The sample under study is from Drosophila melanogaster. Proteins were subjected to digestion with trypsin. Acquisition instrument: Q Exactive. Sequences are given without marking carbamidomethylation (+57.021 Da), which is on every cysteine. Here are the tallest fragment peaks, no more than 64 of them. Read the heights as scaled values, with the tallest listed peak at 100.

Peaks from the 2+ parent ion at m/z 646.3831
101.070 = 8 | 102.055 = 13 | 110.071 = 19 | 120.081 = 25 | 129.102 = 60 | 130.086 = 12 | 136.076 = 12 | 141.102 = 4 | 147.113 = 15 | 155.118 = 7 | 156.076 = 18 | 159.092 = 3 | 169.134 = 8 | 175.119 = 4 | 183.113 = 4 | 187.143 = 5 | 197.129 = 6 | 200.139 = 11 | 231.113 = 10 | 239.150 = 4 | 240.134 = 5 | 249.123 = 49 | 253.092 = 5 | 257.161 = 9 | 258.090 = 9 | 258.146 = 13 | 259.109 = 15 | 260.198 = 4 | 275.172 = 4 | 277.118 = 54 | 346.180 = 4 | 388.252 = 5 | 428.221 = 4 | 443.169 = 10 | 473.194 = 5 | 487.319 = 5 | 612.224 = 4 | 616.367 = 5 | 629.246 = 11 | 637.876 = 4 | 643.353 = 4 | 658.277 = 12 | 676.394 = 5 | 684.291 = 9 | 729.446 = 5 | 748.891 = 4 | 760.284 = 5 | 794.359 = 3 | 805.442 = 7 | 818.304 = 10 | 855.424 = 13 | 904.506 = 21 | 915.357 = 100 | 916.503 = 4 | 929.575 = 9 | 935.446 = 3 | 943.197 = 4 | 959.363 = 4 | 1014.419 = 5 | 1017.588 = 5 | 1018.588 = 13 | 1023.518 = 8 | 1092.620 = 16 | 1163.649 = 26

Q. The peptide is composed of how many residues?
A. Peptide length = 11 residues.

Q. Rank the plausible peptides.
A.
1. KAYSLLEVIQK - 0.99

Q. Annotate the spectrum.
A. [(101.07, "imm. Q"), (102.06, "imm. E"), (129.10, "y1-H2O"), (130.09, "y1-NH3"), (136.08, "imm. Y"), (147.11, "y1"), (183.11, "b2-NH3"), (200.14, "b2"), (257.16, "y2-H2O"), (258.15, "y2-NH3"), (275.17, "y2"), (346.18, "b3-NH3"), (388.25, "y3"), (487.32, "y4"), (616.37, "y5"), (637.88, "precursor-NH3²⁺"), (676.39, "b6"), (729.45, "y6"), (805.44, "b7"), (904.51, "b8"), (929.58, "y8"), (1017.59, "b9"), (1092.62, "y9"), (1163.65, "y10")]

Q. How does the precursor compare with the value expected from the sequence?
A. Computed m/z 646.3846, giving -2.4 ppm error.